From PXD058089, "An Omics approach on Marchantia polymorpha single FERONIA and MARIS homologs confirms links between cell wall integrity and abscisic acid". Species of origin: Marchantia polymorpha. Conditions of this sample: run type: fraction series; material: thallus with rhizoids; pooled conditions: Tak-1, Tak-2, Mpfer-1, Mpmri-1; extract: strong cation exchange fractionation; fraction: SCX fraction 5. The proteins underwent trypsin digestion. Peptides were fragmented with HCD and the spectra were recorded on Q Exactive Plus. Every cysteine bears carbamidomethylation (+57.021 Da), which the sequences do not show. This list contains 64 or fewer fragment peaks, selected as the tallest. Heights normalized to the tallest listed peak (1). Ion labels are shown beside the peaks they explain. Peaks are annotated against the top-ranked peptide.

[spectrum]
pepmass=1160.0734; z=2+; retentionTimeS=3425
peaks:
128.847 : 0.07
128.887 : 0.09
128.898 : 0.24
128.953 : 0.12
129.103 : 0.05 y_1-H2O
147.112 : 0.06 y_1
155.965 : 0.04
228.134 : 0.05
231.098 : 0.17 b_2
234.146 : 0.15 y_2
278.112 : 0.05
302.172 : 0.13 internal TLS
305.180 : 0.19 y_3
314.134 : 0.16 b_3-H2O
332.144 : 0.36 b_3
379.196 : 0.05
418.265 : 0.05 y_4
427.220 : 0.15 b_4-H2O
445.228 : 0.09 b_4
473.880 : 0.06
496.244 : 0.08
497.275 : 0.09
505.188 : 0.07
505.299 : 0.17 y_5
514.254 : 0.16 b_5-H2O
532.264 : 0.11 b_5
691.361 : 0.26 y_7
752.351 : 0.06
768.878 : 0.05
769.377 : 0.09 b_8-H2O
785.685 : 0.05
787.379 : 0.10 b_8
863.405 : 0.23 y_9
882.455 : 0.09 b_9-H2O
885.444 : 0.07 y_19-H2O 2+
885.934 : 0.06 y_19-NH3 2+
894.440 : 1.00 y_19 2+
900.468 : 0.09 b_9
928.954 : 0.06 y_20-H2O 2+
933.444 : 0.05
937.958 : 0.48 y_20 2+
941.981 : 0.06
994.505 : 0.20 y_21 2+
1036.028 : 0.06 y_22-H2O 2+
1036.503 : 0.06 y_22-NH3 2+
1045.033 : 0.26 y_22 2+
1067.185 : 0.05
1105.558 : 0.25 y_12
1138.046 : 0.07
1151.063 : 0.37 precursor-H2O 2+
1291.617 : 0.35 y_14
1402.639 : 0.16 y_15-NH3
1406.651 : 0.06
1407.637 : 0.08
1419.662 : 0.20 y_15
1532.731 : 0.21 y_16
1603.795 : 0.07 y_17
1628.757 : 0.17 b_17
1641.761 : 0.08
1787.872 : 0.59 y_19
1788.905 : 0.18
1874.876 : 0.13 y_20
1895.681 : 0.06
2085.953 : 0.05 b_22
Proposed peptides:
1. TETLSPSALQGEGGKGDGESLASK (99%)
Elemental formula: C95H159N27O40; Calculated monoisotopic mass: 2318.1238 Da; Share of listed intensity explained: 81%; Cleavages seen: 16 of 23; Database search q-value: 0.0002; From protein: Phosphoglycerate kinase (AXG93_1543s1030, A0A176VXE6); Location: 72-95; Protein's organism: Marchantia polymorpha; Neutral mass: 2318.132 Da; Residues the ladder does not order: T1-E2, P6-S7, G11-E12, G13-K15, G16-D17, G18-E19